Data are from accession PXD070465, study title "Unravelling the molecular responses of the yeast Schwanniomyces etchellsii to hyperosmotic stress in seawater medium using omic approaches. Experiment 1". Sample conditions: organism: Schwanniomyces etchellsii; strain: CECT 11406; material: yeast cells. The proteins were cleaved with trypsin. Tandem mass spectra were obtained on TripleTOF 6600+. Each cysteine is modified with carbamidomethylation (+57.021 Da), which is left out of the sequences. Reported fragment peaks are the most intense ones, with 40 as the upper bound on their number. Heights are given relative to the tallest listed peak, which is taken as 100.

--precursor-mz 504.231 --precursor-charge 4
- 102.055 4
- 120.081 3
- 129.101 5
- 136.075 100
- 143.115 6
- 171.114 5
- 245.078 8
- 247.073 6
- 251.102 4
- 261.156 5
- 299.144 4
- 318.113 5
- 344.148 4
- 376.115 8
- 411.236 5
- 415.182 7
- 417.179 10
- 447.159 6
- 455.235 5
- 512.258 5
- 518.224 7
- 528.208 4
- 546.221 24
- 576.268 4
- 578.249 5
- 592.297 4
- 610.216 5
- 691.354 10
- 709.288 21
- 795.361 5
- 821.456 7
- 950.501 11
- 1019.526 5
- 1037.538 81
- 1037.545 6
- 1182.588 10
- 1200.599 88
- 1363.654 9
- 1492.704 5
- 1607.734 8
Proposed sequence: WAGNANELNAAYAADGYSR
Probability: 60%
Competing matches: none of these (40%)
Measured neutral mass: 2012.895 Da
Fragment annotation: immonium E = 102.055 | immonium Y = 136.075